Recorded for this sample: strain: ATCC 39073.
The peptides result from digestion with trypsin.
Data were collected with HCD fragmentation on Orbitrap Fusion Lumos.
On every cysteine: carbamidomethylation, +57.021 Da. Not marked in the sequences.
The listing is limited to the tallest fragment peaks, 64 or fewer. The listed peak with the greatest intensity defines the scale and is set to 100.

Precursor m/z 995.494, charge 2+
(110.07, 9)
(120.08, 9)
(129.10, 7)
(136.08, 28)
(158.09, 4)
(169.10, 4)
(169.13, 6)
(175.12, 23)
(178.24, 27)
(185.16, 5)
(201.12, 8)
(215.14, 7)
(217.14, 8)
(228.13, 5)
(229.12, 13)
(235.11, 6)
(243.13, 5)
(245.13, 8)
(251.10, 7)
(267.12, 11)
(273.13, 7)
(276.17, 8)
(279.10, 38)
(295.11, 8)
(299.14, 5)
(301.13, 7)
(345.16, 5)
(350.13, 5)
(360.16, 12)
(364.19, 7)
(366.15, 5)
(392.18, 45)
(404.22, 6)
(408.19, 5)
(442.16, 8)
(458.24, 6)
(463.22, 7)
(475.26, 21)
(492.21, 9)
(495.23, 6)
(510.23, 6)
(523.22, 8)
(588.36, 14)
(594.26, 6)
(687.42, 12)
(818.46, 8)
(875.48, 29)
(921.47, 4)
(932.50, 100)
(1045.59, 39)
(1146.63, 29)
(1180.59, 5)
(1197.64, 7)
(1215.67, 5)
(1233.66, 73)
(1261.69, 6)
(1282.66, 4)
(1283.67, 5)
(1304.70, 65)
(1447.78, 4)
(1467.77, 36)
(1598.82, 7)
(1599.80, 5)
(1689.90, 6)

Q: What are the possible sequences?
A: YDLMYASTLGGMVIAQTR, probability 0.99

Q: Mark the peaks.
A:
mz,ion
932.50,y9+
1233.66,y12+
1304.70,y13+
392.18,b3+
1045.59,y10+
279.10,b2+
1467.77,y14+
1146.63,y11+
875.48,y8+
136.08,Imm-Y
175.12,y1+
475.26,y4+
229.12,internal DL
360.16,internal DLM
687.42,y6+
267.12,internal MY-CO
245.13,internal LM
201.12,internal DL-CO
295.11,internal MY
818.46,y7+
217.14,internal LM-CO
276.17,y2+
523.22,b4+
1598.82,y15+
215.14,internal TL
251.10,a2+
364.19,a3+
235.11,internal YA
404.22,y3+
495.23,a4+
366.15,internal MYA
228.13,internal LGG
345.16,internal GGMV
408.19,internal LMY
158.09,y1-NH3+

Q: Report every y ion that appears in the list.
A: y1, y2, y3, y4, y6, y7, y8, y9, y10, y11, y12, y13, y14 and y15.

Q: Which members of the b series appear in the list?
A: b2, b3 and b4.

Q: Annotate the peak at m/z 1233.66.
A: That's y12+ at m/z 1233.66, in other words the last 12 residues (STLGGMVIAQTR), charge 1+.